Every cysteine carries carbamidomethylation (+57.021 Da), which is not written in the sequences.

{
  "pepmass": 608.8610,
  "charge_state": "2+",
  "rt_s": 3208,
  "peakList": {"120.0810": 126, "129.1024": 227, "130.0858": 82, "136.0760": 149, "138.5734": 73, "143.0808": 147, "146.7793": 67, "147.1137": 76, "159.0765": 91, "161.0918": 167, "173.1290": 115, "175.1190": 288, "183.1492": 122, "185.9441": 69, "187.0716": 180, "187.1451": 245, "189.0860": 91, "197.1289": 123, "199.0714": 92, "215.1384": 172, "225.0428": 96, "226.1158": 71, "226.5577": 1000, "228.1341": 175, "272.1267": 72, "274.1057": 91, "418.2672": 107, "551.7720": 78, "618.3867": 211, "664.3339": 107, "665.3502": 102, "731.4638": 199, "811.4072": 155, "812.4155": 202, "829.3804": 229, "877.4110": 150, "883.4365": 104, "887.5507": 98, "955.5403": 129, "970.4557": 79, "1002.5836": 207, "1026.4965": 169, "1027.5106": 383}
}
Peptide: LTDGVLTVTVAK
Confidence in the match: 0.99
Other possibilities: nothing close
Modified residues: none | Elemental formula: C54H97N13O18 | Calculated monoisotopic mass: 1215.7075 Da | Error: -0.0 ppm | Order not fixed by the main ion series: L1-T2, G4-V5, T7-V8, T9-A11
Peak assignments: 147.11 (y1 +K); 418.27 (y4 +TVA); 618.39 (y6 +TV); 731.46 (y7 +L); 887.55 (y9 +GV); 1002.58 (y10 +D); 215.14 (b2 +LT); 129.10 (y1-H2O); 130.09 (y1-NH3); 197.13 (b2-H2O); 187.15 (a2); 272.13 (int. DGV); 274.11 (int. TDG)

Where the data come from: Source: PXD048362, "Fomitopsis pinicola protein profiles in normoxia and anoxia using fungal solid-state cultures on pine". Sample species: Fomitopsis pinicola. Protease: trypsin. Note that the instrument was Orbitrap Exploris 480.